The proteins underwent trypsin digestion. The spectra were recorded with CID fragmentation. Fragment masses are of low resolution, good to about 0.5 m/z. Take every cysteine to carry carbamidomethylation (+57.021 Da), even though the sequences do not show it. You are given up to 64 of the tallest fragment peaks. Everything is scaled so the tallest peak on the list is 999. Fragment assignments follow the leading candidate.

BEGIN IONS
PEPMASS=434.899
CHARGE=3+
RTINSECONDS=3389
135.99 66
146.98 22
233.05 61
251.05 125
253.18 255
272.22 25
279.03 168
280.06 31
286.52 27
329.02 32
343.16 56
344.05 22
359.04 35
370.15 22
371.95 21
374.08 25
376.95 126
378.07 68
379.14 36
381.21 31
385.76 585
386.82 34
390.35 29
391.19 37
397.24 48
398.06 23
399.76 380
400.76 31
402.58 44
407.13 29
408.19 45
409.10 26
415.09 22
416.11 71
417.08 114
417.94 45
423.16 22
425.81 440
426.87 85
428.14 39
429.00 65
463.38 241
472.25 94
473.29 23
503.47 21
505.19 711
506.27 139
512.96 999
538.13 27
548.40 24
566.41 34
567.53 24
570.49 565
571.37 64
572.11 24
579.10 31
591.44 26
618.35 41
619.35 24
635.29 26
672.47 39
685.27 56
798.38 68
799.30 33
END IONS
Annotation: 146.98 y1+ +K, 408.19 y4+ +GGF, 505.19 y5+ +P, 253.18 y5++, 618.35 y6+ +I, 463.38 y9++ +GHL, 512.96 y10++ +V, 570.49 y11++ +D, 279.03 b2+ +YD, 572.11 b5+ +VGH, 685.27 b6+ +L, 343.16 b6++, 798.38 b7+ +I, 399.76 b7++, 417.08 b4-H2O+, 251.05 a2+, 417.94 b4-H2O+ M+1, 506.27 y5+ M+1, 799.30 b7+ M+1
Suggested sequence: YDVGHLIPGGFK
Posterior probability: 99%
Modified residues: none | Molecular formula: C62H91N15O16 | Calculated mass: 1301.6768 Da | Explained intensity: 60% | Bond coverage: 8 of 11 | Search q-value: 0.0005 | Observed mass: 1301.675 Da | Order not fixed by the main ion series: G4-H5, G9-F11